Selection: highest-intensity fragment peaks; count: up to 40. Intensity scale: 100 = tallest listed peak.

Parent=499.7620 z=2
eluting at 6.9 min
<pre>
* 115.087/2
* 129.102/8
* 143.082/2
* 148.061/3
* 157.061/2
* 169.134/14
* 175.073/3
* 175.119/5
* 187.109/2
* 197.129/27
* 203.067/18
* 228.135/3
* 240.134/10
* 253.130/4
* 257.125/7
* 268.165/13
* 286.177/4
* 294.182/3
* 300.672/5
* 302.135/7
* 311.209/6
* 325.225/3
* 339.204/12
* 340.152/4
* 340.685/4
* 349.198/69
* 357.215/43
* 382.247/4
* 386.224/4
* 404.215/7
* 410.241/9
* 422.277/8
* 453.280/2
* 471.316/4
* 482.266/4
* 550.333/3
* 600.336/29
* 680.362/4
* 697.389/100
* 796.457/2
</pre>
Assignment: SDVPPVKQE (prob. 99%)
Mods: none; Precursor error: +1.4 ppm; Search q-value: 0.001; From protein: Rhodanese-related sulfurtransferase (SAMN02745219_00175, A0A1M6AJZ1); Position in protein: 39-47
Peaks accounted for: 148.06 (y1), 404.22 (y3), 600.34 (y5), 300.67 (y5++), 697.39 (y6), 349.20 (y6++), 796.46 (y7), 203.07 (b2), 302.14 (b3), 680.36 (y6-NH3), 340.69 (y6-NH3++), 175.07 (a2), 169.13 (internal VP-CO), 197.13 (internal VP), 294.18 (internal VPP), 325.23 (internal PVK), 422.28 (internal PPVK), 453.28 (internal PVKQ), 550.33 (internal PPVKQ)

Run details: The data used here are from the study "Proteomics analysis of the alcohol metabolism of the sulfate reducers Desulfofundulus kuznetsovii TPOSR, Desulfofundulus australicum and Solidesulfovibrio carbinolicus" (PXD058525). Conditions of this sample: organism: Desulfofundulus kuznetsovii; strain: TPOSR; material: cells; genotype: wild type; treatment: electron donor: lactate (control); dose: 20 mM; time: mid-exponential phase; setting: 55 °C. The proteins underwent trypsin digestion. Fragmentation was carried out by HCD, with Orbitrap Exploris 480 as the instrument.